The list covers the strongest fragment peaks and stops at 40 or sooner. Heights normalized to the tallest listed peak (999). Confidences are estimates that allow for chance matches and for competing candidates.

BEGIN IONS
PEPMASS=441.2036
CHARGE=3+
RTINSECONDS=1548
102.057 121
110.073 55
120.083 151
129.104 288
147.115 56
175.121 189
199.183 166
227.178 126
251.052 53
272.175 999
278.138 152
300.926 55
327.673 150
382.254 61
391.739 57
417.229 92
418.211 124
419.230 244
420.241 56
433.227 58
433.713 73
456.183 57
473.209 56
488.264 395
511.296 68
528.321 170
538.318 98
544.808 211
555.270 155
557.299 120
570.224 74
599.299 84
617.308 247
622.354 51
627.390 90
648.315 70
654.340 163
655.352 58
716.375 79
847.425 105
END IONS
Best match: KDDNNSNFDPR [90%]
Modifications: none | Calculated mass: 1320.5695 Da | Precursor error: +14.7 ppm | Share of listed intensity explained: 27% | Bonds covered: 3 of 10 | Measured neutral mass: 1320.589 Da
Peak annotations: y1 +R at 175.121 | y2 +P at 272.175 | y5 +NFD at 648.315 | y8-H2O^2 at 473.209 | b5-NH3 at 570.224 | imm. F at 120.083

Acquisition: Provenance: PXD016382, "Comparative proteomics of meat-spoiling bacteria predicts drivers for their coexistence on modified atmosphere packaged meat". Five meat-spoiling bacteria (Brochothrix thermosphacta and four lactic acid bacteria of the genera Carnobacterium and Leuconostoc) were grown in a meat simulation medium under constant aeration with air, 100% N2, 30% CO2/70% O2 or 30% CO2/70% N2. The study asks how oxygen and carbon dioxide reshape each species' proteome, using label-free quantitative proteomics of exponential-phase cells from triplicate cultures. The sample: material: bacterial cells; medium: meat simulation medium; time: exponential growth phase. The digesting enzyme was trypsin. Recorded with HCD fragmentation (instrument: Q Exactive HF-X).